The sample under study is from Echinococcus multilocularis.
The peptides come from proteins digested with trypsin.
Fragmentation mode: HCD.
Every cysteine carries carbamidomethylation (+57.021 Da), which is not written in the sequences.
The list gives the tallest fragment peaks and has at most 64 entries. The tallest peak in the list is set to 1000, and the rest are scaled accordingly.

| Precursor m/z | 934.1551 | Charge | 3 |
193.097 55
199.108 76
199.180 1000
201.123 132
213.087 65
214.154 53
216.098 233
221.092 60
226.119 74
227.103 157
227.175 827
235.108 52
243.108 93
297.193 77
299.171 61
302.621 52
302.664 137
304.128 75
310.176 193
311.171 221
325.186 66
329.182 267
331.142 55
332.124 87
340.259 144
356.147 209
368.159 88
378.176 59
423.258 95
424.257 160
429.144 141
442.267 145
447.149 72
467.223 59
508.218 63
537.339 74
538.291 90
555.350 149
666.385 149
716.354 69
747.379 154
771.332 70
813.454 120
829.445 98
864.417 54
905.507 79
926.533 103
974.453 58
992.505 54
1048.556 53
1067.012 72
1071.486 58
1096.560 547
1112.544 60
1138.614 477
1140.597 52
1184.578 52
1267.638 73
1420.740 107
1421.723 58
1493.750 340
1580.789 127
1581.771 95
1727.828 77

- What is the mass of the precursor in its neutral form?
  2799.443 Da, calculated as (m/z − 1.00728) × 3.

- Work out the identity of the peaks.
  int. GY-CO at 193.097 | int. PE-CO at 199.108 | a2 at 199.180 | int. LS at 201.123 | int. PD at 213.087 | int. SQ at 216.098 | int. GY at 221.092 | int. PE at 227.103 | b2 at 227.175 | int. FS at 235.108 | int. GQG at 243.108 | int. QIG at 299.171 | y2 at 310.176 | int. LSQ-H2O at 311.171 | y5-NH3^2+ at 325.186 | int. LSQ at 329.182 | b3 at 340.259 | int. PEE at 356.147 | int. GYF at 368.159 | y3 at 423.258 | int. ILSQ at 442.267 | b5-H2O at 537.339 | y4 at 538.291 | b5 at 555.350 | y5 at 666.385 | y12^2+ at 747.379 | y6 at 813.454 | y14^2+ at 864.417 | y7 at 926.533 | y18^2+ at 1067.012 | y9 at 1138.614 | y10 at 1267.638 | y12 at 1493.750 | y13 at 1580.789 | y14 at 1727.828

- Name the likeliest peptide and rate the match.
  LILSQIGQGYFSPEEPDLFKDIYK
Est. probability: 99%
Competing matches: none close